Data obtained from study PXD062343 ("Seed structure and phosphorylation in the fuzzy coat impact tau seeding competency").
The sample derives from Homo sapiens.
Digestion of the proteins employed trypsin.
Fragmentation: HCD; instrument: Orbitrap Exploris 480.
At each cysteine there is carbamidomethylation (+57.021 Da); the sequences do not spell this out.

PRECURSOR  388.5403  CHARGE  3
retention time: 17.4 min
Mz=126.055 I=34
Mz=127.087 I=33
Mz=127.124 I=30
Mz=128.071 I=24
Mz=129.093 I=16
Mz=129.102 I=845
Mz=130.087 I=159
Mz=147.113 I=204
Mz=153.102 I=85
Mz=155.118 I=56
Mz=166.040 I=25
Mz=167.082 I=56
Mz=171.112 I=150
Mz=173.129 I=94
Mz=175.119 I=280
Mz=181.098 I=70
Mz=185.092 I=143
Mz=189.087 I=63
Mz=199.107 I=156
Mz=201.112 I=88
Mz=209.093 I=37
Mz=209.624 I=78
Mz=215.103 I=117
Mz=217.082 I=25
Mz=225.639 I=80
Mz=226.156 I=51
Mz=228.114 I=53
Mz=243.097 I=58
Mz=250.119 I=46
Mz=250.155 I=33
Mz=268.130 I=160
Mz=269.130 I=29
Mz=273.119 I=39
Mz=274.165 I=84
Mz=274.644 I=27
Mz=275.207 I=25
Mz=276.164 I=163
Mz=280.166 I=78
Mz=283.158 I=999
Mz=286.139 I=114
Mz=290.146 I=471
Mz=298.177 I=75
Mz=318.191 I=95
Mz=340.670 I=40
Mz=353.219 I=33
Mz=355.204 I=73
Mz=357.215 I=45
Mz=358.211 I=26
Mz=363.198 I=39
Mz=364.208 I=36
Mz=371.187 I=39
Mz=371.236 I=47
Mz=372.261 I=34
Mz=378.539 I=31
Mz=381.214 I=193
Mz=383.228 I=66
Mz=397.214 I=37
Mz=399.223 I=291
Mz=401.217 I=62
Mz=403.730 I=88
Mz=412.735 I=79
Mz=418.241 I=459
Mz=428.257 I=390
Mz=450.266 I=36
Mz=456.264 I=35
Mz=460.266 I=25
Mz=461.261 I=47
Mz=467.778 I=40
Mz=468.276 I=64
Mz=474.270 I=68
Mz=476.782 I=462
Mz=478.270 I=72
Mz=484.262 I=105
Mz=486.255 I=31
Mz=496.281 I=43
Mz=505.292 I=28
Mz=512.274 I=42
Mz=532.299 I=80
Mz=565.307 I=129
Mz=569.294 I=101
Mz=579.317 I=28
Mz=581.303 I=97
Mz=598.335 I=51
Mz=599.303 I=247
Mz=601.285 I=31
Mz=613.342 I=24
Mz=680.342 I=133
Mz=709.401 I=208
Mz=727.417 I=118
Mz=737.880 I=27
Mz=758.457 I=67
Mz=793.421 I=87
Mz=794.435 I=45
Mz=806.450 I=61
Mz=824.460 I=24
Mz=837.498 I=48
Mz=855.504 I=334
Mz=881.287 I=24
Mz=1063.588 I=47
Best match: (+26)-SEKLDFKDR
Reliability: 85%
Close rivals: none
Mods: an acetaldehyde adduct on the N-terminus
Calculated mass: 1162.5982 Da
Matched intensity: 32%
Bond coverage: 7 of 8
Taxon: Homo sapiens
Measured neutral mass: 1162.599 Da
Labelled peaks: y(1) = 175.119, y(3)-NH3^2 = 201.112, y(3)^2 = 209.624, a(2) = 215.103, b(2) = 243.097, y(2)-NH3 = 273.119, y(4)-NH3^2 = 274.644, y(4)^2 = 283.158, y(2) = 290.146, y(5)^2 = 340.670, internal KLD = 357.215, y(6)^2 = 397.214, y(3)-NH3 = 401.217, y(3) = 418.241, y(7)^2 = 461.261, internal EKLD = 486.255, y(4) = 565.307, b(5) = 599.303, y(5) = 680.342, y(6) = 793.421